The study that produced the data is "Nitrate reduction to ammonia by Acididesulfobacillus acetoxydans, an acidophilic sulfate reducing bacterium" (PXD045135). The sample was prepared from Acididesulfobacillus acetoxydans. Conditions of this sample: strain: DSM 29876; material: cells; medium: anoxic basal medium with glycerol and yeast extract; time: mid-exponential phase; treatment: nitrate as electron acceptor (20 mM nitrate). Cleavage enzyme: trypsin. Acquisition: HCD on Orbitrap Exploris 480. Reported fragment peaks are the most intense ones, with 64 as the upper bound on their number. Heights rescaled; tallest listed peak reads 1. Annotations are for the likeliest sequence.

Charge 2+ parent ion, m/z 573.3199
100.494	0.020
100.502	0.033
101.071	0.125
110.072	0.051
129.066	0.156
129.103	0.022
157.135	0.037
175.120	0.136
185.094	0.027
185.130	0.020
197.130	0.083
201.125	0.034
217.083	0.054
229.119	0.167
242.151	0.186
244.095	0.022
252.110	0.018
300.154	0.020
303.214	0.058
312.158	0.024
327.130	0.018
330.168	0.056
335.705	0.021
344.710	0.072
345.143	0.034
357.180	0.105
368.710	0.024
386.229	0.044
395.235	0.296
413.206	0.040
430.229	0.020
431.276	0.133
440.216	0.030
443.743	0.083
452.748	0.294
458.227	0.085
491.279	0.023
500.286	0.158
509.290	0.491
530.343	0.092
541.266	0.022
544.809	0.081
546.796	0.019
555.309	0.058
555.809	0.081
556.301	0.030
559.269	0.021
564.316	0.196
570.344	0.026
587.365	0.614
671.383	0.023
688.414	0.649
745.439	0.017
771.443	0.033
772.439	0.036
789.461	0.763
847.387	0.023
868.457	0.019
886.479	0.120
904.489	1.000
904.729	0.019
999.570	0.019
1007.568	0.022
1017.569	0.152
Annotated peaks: a(2) 101.071, b(2) 129.066, AL-CO internal 157.135, y(1) 175.120, AL internal 185.130, LD-CO internal 201.125, DT internal 217.083, LD internal 229.119, b(3) 242.151, ALD internal 300.154, y(2) 303.214, LDT-H2O internal 312.158, LDT internal 330.168, y(6)-H2O^2 335.705, y(6)^2 344.710, b(4) 357.180, y(7)-H2O^2 386.229, y(7)^2 395.235, a(5) 430.229, y(3) 431.276, b(5)-H2O 440.216, y(8)-H2O^2 443.743, y(8)^2 452.748, b(5) 458.227, y(9)-H2O^2 500.286, y(9)^2 509.290, y(4) 530.343, b(6)-H2O 541.266, y(10)^2 544.809, b(6) 559.269, parent-H2O^2 564.316, y(5)-NH3 570.344, y(5) 587.365, y(6)-NH3 671.383, y(6) 688.414, y(7)-NH3 772.439, y(7) 789.461, y(8)-H2O 886.479, y(8) 904.489, y(9)-H2O 999.570, y(9) 1017.569
Top hit: GALDTTGVQKR
Chance of being right: 0.99
Modifications: none
Elemental formula: C47H84N16O17
Error: +4.5 ppm
Intensity explained: 90%
Bond coverage: 10 of 10
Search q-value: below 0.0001
Neutral mass: 1144.625 Da
Order taken from the database: none